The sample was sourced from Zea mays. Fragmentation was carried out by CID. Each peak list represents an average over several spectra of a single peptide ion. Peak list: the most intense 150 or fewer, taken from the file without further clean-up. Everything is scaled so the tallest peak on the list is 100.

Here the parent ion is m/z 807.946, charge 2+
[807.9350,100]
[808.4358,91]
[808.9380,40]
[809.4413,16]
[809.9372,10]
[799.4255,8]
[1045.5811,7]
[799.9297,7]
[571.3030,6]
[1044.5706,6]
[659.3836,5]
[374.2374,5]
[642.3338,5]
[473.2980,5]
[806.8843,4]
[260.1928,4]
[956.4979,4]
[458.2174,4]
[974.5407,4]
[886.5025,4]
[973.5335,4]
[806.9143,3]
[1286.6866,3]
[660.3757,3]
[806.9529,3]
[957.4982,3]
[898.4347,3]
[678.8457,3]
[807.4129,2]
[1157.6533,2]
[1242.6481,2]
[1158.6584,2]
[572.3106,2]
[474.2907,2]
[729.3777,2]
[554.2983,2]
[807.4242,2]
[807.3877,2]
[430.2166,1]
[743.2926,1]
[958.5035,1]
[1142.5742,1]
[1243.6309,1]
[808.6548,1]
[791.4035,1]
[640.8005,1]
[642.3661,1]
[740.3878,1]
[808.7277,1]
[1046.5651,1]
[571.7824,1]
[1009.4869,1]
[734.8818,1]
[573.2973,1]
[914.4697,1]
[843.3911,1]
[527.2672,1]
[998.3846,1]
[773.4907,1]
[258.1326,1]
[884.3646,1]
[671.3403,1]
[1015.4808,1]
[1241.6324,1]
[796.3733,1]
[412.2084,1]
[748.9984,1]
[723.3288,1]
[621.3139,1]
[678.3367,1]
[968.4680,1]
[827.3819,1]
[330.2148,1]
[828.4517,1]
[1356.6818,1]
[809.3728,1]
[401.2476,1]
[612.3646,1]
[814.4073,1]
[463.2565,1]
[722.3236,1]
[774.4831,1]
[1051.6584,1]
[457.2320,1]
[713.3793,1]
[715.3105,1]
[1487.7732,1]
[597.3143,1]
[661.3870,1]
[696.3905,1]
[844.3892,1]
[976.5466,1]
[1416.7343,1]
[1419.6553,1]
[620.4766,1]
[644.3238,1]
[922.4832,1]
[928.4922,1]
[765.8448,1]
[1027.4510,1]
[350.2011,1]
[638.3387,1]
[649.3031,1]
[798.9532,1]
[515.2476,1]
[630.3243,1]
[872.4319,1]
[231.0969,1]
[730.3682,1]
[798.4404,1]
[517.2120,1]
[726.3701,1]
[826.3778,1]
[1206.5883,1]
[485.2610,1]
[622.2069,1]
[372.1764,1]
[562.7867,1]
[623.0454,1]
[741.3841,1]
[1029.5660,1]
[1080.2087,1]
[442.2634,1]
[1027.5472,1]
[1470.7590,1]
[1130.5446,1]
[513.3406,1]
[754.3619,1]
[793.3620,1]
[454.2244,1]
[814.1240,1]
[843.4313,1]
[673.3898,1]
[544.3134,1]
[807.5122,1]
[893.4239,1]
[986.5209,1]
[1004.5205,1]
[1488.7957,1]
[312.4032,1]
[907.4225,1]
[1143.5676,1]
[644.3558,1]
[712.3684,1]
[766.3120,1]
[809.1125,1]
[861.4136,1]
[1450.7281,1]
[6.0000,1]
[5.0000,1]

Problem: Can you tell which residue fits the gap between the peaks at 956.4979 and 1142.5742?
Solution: The spacing comes out at 186.0763. That corresponds to tryptophan (W), residue mass 186.0793.

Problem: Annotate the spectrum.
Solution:
| m/z | ion |
|---|---|
| 260.1928 | y2+ |
| 374.2374 | y3+ |
| 473.2980 | y4+ |
| 659.3836 | y5+ |
| 886.5025 | y7+ |
| 973.5335 | y8+ |
| 1044.5706 | y9+ |
| 1157.6533 | y10+ |
| 1286.6866 | y11+ |
| 458.2174 | b4+ |
| 571.3030 | b5+ |
| 642.3338 | b6+ |
| 729.3777 | b7+ |
| 843.3911 | b8+ |
| 956.4979 | b9+ |
| 1142.5742 | b10+ |
| 571.7824 | b10++ |
| 1241.6324 | b11+ |
| 621.3139 | b11++ |
| 678.3367 | b12++ |
| 734.8818 | b13++ |
| 642.3661 | y5-NH3+ |
| 1027.5472 | y9-NH3+ |
| 826.3778 | b8-NH3+ |
| 562.7867 | b10-H2O++ |
| 1450.7281 | b13-H2O+ |
| 726.3701 | b13-NH3++ |
| 430.2166 | a4+ |
| 928.4922 | a9+ |
| 798.9532 | parent-H2O++ |
| 799.4255 | parent-NH3++ |
| 807.9350 | parent++ |
| 372.1764 | internal EEL |
| 572.3106 | b5+ isotope |
| 660.3757 | y5+ isotope |
| 661.3870 | y5+ 2nd isotope |
| 799.9297 | parent-NH3++ isotope |
| 808.4358 | parent++ isotope |
| 808.9380 | parent++ 2nd isotope |
| 809.4413 | parent++ 3rd isotope |
| 844.3892 | b8+ isotope |
| 957.4982 | b9+ isotope |
| 958.5035 | b9+ 2nd isotope |
| 974.5407 | y8+ isotope |
| 1045.5811 | y9+ isotope |
| 1143.5676 | b10+ isotope |
| 1158.6584 | y10+ isotope |

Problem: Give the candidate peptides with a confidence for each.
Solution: KAEELASNIWVNLK
Estimated probability: 99%

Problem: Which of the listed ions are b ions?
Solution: b4, b5, b6, b7, b8, b9, b10, b11, b12 and b13.

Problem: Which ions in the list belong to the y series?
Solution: y2, y3, y4, y5, y7, y8, y9, y10 and y11.

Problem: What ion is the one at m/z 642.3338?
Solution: m/z 642.3338 is b6+: the first 6 residues (KAEELA), charge 1+.